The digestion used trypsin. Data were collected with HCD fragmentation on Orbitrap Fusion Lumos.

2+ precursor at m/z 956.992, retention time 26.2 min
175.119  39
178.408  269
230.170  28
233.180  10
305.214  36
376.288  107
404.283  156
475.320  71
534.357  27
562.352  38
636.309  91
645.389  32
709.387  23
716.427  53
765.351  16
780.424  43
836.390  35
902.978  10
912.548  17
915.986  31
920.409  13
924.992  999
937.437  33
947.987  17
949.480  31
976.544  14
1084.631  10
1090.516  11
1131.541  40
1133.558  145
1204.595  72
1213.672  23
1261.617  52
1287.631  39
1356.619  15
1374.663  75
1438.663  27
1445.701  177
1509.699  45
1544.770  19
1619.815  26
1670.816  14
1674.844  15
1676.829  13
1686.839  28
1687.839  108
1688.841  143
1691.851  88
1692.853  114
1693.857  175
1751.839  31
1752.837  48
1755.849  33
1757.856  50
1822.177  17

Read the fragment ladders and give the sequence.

For precursor m/z 956.992 and charge 2+: neutral mass 1911.969 Da.

y series, C-terminal residue first, counted from water plus a proton (19.018):
y1 175.119: +156.101 = R
y? 636.309: +461.190 = a stretch that the mass alone does not identify
y? 765.351: +129.042 = E
y? 836.390: +71.039 = A
y? 937.437: +101.047 = T
y? 1133.558: +196.121 = a gap that could be P + V
y? 1204.595: +71.037 = A
y? 1438.663: +234.068 = a gap that could be M(+15.99) + S
y? 1509.699: +71.036 = A
From the last y ion to the whole peptide (MH+): 403.28 = V with the terminal +304.21

Here is the b series, read from the N-terminus and starting from a proton (1.007):
b1 404.283: +403.276 = V with the terminal +304.21
b2 475.320: +71.037 = A
b3 562.352: +87.032 = S
b4 709.387: +147.035 = M(+15.99)
b5 780.424: +71.037 = A
b7 976.544: +196.120 = a gap that could be P + V

Result: [TMTpro]-VASM[Oxidation]A[196.120 Da]TAE[461.190 Da]R, incomplete where a mass is shown.

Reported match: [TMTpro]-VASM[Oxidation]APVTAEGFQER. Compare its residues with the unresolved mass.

PV weighs 196.121, for the gap of 196.120.
GFQE weighs 461.191, for the gap of 461.190.
Peptide mass: 1911.969 Da (calculated).

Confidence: 0.99
Annotated peaks:
175.119  y1+
305.214  whole tag
376.288  a1+
404.283  b1+
475.320  b2+
534.357  a3+
562.352  b3+
636.309  y5+
645.389  b4-CH4SO+
709.387  b4+
716.427  b5-CH4SO+
765.351  y6+
780.424  b5+
836.390  y7+
912.548  b7-CH4SO+
920.409  y8-NH3+
924.992  prec-CH4SO++
937.437  y8+
947.987  prec-H2O++
976.544  b7+
1084.631  b9-CH4SO+
1133.558  y10+
1204.595  y11+
1213.672  b10-CH4SO+
1287.631  y12-CH4SO+
1374.663  y13-CH4SO+
1438.663  y13+
1445.701  y14-CH4SO+
1509.699  y14+